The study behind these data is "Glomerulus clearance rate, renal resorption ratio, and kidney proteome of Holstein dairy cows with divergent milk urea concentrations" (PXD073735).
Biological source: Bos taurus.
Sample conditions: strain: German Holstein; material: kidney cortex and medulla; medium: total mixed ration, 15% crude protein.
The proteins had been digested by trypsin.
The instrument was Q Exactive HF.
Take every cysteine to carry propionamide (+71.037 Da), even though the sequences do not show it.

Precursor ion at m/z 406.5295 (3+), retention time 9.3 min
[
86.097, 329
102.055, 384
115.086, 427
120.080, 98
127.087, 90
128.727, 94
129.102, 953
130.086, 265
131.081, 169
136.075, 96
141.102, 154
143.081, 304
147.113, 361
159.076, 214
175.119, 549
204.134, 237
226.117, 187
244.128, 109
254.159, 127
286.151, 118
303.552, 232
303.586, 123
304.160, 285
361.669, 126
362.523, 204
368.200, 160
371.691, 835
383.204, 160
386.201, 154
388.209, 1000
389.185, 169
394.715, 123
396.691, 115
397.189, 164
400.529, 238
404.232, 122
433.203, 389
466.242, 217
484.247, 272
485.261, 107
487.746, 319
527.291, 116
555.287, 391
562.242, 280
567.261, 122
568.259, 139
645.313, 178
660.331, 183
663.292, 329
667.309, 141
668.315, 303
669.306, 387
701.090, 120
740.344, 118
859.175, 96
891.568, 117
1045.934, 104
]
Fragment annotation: 175.12: y1 +R, 304.16: y2 +E, 433.20: y3 +E, 562.24: y4 +E, 663.29: y5 +T, 254.16: b2 +RP, 383.20: b3 +E, 484.25: b4 +T, 555.29: b5 +A, 286.15: y2-H2O, 466.24: b4-H2O, 527.29: a5, 400.53: p-H2O+++, 102.06: imm. E
Proposed sequence: RPETATEEER, probability 0.99
Chemical formula: C48H80N16O21
Theoretical neutral mass: 1216.5684 Da
Error: -1.4 ppm
Bonds covered: 8 of 9
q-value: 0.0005
Protein: Solute carrier family 16 member 3 (SLC16A3, F1MXZ2)
Protein positions: 492-501
Taxon: Bos taurus
Precursor neutral mass: 1216.567 Da
Order not shown by the fragments: R1-P2